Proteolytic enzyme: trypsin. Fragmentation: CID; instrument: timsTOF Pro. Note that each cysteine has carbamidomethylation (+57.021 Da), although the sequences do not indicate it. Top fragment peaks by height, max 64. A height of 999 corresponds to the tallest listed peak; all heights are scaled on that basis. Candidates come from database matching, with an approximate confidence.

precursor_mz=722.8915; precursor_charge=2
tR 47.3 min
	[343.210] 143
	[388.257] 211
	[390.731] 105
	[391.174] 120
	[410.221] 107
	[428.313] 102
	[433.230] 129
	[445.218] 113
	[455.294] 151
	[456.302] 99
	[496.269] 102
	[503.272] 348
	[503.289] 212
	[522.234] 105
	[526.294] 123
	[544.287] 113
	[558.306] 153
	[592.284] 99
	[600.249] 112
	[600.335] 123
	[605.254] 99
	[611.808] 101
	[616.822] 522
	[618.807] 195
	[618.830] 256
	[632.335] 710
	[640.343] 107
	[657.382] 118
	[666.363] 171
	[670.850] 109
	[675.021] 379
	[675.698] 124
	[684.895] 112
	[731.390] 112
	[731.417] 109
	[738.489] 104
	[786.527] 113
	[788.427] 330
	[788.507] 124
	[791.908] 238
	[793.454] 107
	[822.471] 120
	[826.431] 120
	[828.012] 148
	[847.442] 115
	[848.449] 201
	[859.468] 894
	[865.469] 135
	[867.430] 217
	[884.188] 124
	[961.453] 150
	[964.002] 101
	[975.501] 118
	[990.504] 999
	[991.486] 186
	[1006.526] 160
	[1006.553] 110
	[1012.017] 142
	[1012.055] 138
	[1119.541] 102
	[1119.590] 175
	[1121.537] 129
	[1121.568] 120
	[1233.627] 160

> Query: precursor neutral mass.
Mass (neutral) 1443.768 Da, computed as (m/z − 1.00728) × 2.

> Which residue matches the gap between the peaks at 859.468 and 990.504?
The gap equals 131.036 and corresponds to methionine (M), which has a residue mass of 131.040.

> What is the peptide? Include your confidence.
1) IVLEMAGVEN(deam)ALGK [98%]

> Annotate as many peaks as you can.
y10 at 990.504; y9 at 859.468; y6 at 632.335; y12++ at 616.822; y8 at 788.427; y5 at 503.289; y4 at 388.257; y13++ at 666.363; b4 at 455.294; b6 at 657.382; internal-LEMA at 445.218; y11 at 1119.541

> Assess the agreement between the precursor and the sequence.
Expected m/z 722.8894; deviation +2.9 ppm.